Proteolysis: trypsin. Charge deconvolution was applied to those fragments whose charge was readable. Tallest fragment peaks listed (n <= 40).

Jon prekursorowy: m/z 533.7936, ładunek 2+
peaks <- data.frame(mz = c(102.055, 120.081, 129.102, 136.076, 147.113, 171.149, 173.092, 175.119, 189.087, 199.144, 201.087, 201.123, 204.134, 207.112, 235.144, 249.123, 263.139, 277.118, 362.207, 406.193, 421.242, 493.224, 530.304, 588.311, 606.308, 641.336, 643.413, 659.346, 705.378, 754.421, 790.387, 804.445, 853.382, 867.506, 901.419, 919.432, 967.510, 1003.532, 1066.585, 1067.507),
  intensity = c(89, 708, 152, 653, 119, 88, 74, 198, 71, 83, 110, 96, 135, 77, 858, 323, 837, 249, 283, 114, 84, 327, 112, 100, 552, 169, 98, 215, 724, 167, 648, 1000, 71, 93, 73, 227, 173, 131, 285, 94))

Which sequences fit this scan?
{"VYVVLSSDGK": "secure, 99%"}

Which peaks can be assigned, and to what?
- 147.11: y1
- 204.13: y2
- 406.19: y4
- 493.22: y5
- 606.31: y6
- 705.38: y7
- 804.45: y8
- 967.51: y9
- 263.14: b2
- 362.21: b3
- 129.10: y1-H2O
- 235.14: a2
- 171.15: VV-CO internal
- 199.14: VV internal
- 201.12: LS internal
- 136.08: imm Y

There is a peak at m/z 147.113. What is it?
mz=147.113; ion=y1; description=the last residue (K), charge 1+